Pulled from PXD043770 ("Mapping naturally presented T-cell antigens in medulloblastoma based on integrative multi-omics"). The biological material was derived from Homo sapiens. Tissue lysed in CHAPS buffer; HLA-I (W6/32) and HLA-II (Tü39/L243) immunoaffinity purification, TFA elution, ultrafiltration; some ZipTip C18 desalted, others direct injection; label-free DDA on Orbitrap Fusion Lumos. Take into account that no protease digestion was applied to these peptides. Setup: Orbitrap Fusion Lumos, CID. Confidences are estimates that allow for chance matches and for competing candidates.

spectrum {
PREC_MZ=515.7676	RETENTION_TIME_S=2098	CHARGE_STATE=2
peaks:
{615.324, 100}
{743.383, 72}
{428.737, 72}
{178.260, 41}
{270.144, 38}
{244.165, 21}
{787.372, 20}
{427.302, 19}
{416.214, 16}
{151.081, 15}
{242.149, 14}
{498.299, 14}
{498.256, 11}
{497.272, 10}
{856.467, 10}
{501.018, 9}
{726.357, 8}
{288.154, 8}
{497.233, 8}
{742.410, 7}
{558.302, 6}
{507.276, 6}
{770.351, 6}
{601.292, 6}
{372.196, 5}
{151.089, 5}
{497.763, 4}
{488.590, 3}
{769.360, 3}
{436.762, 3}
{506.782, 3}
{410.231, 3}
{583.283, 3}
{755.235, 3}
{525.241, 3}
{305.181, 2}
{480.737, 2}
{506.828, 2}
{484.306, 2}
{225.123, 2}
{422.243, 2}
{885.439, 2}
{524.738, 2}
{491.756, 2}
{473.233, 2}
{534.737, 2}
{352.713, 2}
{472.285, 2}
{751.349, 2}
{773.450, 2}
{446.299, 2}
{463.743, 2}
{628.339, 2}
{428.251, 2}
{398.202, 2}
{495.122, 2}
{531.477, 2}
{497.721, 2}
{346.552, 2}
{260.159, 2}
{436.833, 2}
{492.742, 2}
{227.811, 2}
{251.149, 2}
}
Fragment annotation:
- 244.165: y(2)
- 558.302: y(4)
- 615.324: y(5)
- 743.383: y(6)
- 372.196: y(6)^2+
- 856.467: y(7)
- 428.737: y(7)^2+
- 288.154: b(3)
- 416.214: b(4)
- 473.233: b(5)
- 601.292: b(6)
- 787.372: b(7)
- 726.357: y(6)-NH3
- 463.743: y(8)-NH3^2+
- 270.144: b(3)-H2O
- 398.202: b(4)-H2O
- 583.283: b(6)-H2O
- 769.360: b(7)-H2O
- 770.351: b(7)-NH3
- 260.159: a(3)
- 242.149: IQ internal
Ranked matches:
1. SSIQGQWPK, 0.99
PTMs: none; Molecular formula: C46H71N13O14; Calculated mass: 1029.5243 Da; Backbone bonds with an ion: 6 of 8; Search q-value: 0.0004; From protein: AT-rich interactive domain-containing protein 4B (ARID4B, Q4LE39); Location: 929-937; Protein's organism: Homo sapiens; Order taken from the database: P8-K9